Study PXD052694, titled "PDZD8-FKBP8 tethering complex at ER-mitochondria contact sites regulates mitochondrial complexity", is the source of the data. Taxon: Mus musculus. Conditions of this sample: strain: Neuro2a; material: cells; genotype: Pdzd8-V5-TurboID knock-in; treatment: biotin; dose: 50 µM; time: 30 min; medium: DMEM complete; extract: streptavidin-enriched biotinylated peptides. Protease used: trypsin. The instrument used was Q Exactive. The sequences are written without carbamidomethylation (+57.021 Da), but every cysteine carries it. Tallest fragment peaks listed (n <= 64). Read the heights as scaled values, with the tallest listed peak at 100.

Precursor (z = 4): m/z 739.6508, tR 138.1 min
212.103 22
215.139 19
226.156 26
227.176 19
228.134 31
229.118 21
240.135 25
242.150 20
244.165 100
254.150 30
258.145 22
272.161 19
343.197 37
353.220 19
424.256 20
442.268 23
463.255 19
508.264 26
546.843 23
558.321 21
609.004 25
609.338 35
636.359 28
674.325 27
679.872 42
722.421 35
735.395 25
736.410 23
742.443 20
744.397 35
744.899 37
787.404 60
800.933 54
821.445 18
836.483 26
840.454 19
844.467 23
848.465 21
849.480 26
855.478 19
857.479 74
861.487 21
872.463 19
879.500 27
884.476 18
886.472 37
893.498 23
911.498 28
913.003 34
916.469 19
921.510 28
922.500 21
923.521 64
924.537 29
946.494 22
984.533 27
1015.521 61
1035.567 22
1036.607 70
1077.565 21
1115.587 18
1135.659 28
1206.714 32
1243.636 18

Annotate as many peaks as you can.
226.156	y2-H2O
227.176	int(LL)
228.134	int(VQ)
229.118	int(VE)
242.150	int(QL)
244.165	y2
254.150	int(ALS-H2O)
272.161	int(ALS)
508.264	b9++
558.321	y5
636.359	y11++
674.325	b6
679.872	y12++
735.395	prec-NH3++++
742.443	y7
744.397	y13++
744.899	y13++ iso1
787.404	b7
800.933	y14++
848.465	y15-H2O++
857.479	y15++
861.487	y8-H2O
879.500	y8
886.472	b8
913.003	y16-NH3++
921.510	y16++
1015.521	b9
1035.567	y18++

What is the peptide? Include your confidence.
MDDKALLVEVQLLESKTYHALSNLPK 0.99

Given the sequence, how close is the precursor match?
The computed m/z is 739.6520; the error is therefore -1.6 ppm.

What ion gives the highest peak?
The ion y2 gives the peak at m/z 244.165; it corresponds to the last 2 residues (PK), charge 1+.

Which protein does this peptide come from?
26S proteasome non-ATPase regulatory subunit 11 (Psmd11, Q8BG32), residues 160 to 185.